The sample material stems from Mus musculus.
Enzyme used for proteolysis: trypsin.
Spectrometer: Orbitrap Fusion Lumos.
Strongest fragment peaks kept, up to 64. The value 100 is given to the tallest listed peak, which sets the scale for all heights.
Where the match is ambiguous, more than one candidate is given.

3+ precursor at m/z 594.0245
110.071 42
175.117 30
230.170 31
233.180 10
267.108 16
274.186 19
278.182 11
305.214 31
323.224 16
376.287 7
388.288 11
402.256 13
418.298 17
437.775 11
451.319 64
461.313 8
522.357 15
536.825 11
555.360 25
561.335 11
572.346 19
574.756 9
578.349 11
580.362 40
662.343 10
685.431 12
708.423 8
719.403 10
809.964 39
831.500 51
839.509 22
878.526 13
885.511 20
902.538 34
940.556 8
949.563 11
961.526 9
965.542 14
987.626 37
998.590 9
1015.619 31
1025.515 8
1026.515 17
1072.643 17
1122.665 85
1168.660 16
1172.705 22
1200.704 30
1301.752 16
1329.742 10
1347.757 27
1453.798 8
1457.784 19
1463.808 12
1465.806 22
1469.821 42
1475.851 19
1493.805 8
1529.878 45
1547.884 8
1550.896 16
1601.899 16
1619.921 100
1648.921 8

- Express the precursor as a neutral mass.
  Evaluating 3 × (m/z − 1.00728) gives 1779.052 Da.

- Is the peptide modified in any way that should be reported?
  Yes. To report: a TMTpro tag on the N-terminus and a TMTpro tag on K10.

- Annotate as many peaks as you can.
  305.21 -> tag ion, 451.32 -> y1, 461.31 -> b1, 536.83 -> b7^2, 572.35 -> b2-NH3, 580.36 -> y2, 685.43 -> b3-NH3, 708.42 -> y3, 831.50 -> b4, 878.53 -> y5, 885.51 -> b5-NH3, 902.54 -> b5, 949.56 -> y6, 987.63 -> a6, 998.59 -> b6-NH3, 1015.62 -> b6, 1072.64 -> b7, 1172.71 -> a8, 1200.70 -> b8, 1301.75 -> a9, 1329.74 -> b9

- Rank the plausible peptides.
  (+304.21)-RQLEALGQEK(+304.21) 99%

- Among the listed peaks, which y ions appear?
  y1, y2, y3, y5 and y6.

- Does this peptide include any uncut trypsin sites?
  The peptide has 1, after R1.